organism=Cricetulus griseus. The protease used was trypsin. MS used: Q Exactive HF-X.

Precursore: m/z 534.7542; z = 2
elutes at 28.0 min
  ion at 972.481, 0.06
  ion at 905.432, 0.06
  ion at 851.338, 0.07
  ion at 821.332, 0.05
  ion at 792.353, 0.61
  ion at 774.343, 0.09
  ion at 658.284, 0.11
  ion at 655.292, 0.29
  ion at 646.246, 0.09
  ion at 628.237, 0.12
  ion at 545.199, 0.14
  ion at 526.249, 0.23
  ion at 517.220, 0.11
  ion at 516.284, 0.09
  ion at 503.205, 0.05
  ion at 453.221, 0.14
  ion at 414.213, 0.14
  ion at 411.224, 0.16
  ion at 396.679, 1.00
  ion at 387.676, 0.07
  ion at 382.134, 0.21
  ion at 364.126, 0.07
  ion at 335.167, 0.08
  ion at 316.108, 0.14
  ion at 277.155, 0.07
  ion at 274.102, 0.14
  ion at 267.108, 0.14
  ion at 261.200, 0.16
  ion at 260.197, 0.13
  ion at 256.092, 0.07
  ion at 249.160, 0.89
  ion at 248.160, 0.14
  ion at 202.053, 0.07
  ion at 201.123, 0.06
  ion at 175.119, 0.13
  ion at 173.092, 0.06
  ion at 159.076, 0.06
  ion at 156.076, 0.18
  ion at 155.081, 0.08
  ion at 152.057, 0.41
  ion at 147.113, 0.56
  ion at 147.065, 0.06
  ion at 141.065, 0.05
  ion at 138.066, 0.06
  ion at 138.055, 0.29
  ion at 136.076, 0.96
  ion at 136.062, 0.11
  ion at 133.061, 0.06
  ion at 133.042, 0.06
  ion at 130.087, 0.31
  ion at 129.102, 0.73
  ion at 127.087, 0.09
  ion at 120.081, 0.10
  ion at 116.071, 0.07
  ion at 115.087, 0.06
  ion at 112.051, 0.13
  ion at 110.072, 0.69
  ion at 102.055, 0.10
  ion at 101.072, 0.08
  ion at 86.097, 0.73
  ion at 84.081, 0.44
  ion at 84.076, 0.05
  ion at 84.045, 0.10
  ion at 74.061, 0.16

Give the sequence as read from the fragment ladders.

The precursor, m/z 534.7542 with charge state 2+, has neutral mass 1067.494 Da.

In the y series, reading runs from the C-terminus and begins at water plus a proton (19.018):
y1 147.113: +128.095 = K
y2 248.160: +101.047 = T
y3 411.224: +163.064 = Y
y4 526.249: +115.025 = a gap consistent with D
y5 655.292: +129.043 = E
y6 792.353: +137.061 = H
y7 905.432: +113.079 = L/I
From the last y ion up to MH+: 163.07 = Y

b series, N-terminal residue first, counted from a proton (1.007):
b2 277.155: +276.148 = perhaps L/I + Y (order unknown)
b3 414.213: +137.058 = H
b5 658.284: +244.071 = perhaps D + E, or M(+15.99) + P (order unknown)
(MH+ - H2O) less the final b ion: 392.21 = a gap, not read here

Result: YLHE[115.025 Da]YTK, incomplete where a mass is shown. I and L are not distinguished.

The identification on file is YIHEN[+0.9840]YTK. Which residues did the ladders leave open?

115.025 Da is N[+0.9840], whose residues add up to 115.027.
Total: 1067.492 Da calculated, 1067.494 Da from the precursor.

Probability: 0.99
Ions assigned: 74.061 = immonium T | 84.045 = immonium E-H2O | 84.081 = immonium K-NH3 | 86.097 = immonium L/I | 102.055 = immonium E | 110.072 = immonium H | 129.102 = y1-H2O+ | 130.087 = y1-NH3+ | 136.076 = immonium Y | 147.113 = y1+ | 248.160 = y2+ | 249.160 = a2+ | 267.108 = int. HE | 277.155 = b2+ | 364.126 = int. HEN[+0.9840]-H2O | 382.134 = int. HEN[+0.9840] | 387.676 = y6-H2O++ | 396.679 = y6++ | 411.224 = y3+ | 414.213 = b3+ | 453.221 = y7++ | 526.249 = y4+ | 545.199 = int. HEN[+0.9840]Y | 655.292 = y5+ | 658.284 = b5+ | 774.343 = y6-H2O+ | 792.353 = y6+ | 905.432 = y7+